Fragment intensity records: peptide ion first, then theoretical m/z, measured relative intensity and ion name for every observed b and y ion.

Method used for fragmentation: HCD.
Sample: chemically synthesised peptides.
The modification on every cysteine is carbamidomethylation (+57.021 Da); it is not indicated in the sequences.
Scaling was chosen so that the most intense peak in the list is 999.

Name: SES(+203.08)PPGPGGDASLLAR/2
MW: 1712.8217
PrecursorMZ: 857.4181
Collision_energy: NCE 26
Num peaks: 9
217.082 10 b2
246.156 10 y2
555.799 20 y12^2
604.325 999 y13^2
630.393 20 y6
956.516 50 y10
1013.537 20 y11
1110.590 90 y12
1207.643 30 y13

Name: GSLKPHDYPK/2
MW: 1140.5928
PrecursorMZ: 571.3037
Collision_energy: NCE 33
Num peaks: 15
145.061 20 b2
147.113 150 y1
244.166 559 y2
310.679 40 b6^2
368.193 140 b7^2
407.229 260 y3
442.735 90 y7^2
449.725 50 b8^2
522.256 110 y4
659.315 120 y5
735.378 130 b7
756.367 999 y6
884.462 110 y7
898.442 210 b8
997.547 30 y8

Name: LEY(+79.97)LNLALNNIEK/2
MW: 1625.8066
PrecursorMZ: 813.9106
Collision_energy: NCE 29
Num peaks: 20
147.113 90 y1
243.134 330 b2
276.155 140 y2
389.239 40 y3
486.164 889 b3
503.282 130 y4
599.248 250 b4
617.325 350 y5
713.291 260 b5
730.409 529 y6
757.369 60 y12^2
801.446 999 y7
826.375 200 b6
897.412 100 b7
914.531 410 y8
1010.496 60 b8
1028.573 589 y9
1141.658 300 y10
1238.582 40 b10
1384.687 370 y11

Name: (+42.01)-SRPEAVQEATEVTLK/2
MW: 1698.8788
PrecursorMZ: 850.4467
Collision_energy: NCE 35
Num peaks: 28
147.113 869 y1
260.197 519 y2
286.151 450 b2
361.245 559 y3
383.204 30 b3
405.709 280 b7^2
460.313 220 y4
470.230 569 b8^2
505.749 220 b9^2
512.246 230 b4
556.273 240 b10^2
583.283 400 b5
589.356 80 y5
620.794 30 b11^2
682.352 809 b6
690.403 40 y6
720.852 100 b13^2
761.440 40 y7
810.410 679 b7
890.483 30 y8
939.453 599 b8
1010.490 430 b9
1018.542 30 y9
1111.538 270 b10
1240.580 999 b11
1339.649 180 b12
1440.697 160 b13
1553.781 50 b14

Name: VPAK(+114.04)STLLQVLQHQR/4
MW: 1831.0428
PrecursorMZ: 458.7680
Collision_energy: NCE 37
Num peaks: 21
175.119 220 y1
197.128 110 b2
220.622 60 y3^2
268.166 30 b3
284.651 20 y4^2
303.178 260 y2
341.193 70 y5^2
390.727 140 y6^2
440.236 579 y3
454.757 60 y7^2
510.303 40 b4
511.299 140 y8^2
567.841 30 y9^2
568.295 669 y4
597.336 20 b5
681.379 999 y5
698.383 50 b6
780.448 629 y6
811.467 90 b7
908.506 300 y7
1021.590 100 y8

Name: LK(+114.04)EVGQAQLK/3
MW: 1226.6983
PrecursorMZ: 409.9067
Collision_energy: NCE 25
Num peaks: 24
147.113 130 y1
230.150 30 y4^2
243.140 70 b3^2
260.197 180 y2
292.674 30 b4^2
294.179 50 y5^2
321.184 40 b5^2
322.690 40 y6^2
356.229 120 b2
372.224 30 y7^2
385.214 50 b6^2
388.255 130 y3
420.732 20 b7^2
459.293 999 y4
485.272 450 b3
557.814 100 y9^2
584.340 230 b4
587.351 280 y5
641.362 230 b5
644.373 719 y6
743.441 70 y7
769.420 60 b6
840.457 20 b7
872.484 60 y8

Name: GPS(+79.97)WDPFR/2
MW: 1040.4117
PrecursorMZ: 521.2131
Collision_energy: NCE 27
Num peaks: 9
155.081 170 b2
175.119 90 y1
322.080 230 b3
419.240 999 y3
492.702 170 y7^2
534.267 509 y4
623.186 180 b5
720.346 450 y5
887.345 140 y6

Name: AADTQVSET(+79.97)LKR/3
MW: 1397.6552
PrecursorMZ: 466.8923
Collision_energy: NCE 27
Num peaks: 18
143.081 719 b2
175.119 220 y1
208.653 70 y3^2
258.108 210 b3
303.214 90 y2
359.156 80 b4
407.197 240 y6^2
416.298 100 y3
456.731 390 y7^2
520.760 130 y8^2
571.284 599 y9^2
586.283 40 b6
597.312 40 y4
628.798 999 y10^2
664.316 370 y11^2
726.355 60 y5
813.387 589 y6
912.455 350 y7

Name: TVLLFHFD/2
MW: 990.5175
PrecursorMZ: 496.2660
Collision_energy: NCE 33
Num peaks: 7
201.123 889 b2
281.113 70 y2
314.207 120 b3
418.172 979 y3
565.241 480 y4
678.325 360 y5
791.409 999 y6

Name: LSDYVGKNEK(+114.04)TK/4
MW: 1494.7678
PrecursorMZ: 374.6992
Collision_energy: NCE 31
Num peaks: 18
147.113 220 y1
201.123 130 b2
248.160 290 y2
287.831 40 y6^3
316.150 370 b3
394.216 50 y9^3
431.243 609 y6^2
459.754 999 y7^2
479.214 60 b4
490.298 220 y3
509.288 589 y8^2
590.820 320 y9^2
619.341 260 y4
648.333 200 y10^2
733.384 599 y5
861.479 290 y6
918.500 390 y7
1017.569 50 y8

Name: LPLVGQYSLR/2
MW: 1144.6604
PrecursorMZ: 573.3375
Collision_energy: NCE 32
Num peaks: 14
175.119 50 y1
211.144 629 b2
288.203 10 y2
324.228 180 b3
375.235 30 y3
423.297 60 b4
468.269 20 y8^2
516.795 779 y9^2
538.298 90 y4
666.357 90 y5
723.378 999 y6
822.447 959 y7
935.531 619 y8
1032.584 170 y9